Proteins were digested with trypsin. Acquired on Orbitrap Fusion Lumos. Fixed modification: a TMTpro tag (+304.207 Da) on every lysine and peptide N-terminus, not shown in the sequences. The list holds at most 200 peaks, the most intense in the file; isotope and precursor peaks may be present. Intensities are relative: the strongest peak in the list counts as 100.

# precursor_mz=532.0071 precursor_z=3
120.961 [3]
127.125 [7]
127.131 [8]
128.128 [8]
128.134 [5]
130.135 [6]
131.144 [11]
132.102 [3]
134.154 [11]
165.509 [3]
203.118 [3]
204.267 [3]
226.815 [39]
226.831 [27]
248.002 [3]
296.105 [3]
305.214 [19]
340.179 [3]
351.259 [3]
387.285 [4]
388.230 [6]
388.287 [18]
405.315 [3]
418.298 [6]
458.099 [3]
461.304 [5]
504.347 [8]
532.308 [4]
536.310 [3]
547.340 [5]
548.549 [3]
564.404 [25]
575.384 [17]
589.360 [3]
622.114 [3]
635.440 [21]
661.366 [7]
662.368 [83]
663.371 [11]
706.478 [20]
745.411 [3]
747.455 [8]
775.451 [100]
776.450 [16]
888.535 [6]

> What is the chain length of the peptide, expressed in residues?
9 residues long.

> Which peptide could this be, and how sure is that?
LEDLLAAKL
How sure: confident, 99%

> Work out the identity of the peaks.
564.404: y2 | 635.440: y3 | 706.478: y4 | 418.298: b1 | 547.340: b2 | 662.368: b3 | 775.451: b4 | 888.535: b5 | 747.455: a4 | 504.347: AK internal | 575.384: AAK internal | 305.214: intact tag | 127.125: reporter ion | 127.131: reporter ion | 128.128: reporter ion | 128.134: reporter ion | 130.135: reporter ion | 131.144: reporter ion | 134.154: reporter ion | 663.371: b3 isotope | 776.450: b4 isotope

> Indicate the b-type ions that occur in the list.
b1, b2, b3, b4 and b5.

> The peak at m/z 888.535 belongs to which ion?
At m/z 888.535 the ion is b5, which denotes the first 5 residues (LEDLL), charge 1+.

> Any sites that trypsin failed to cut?
1; cleavage was missed after K8.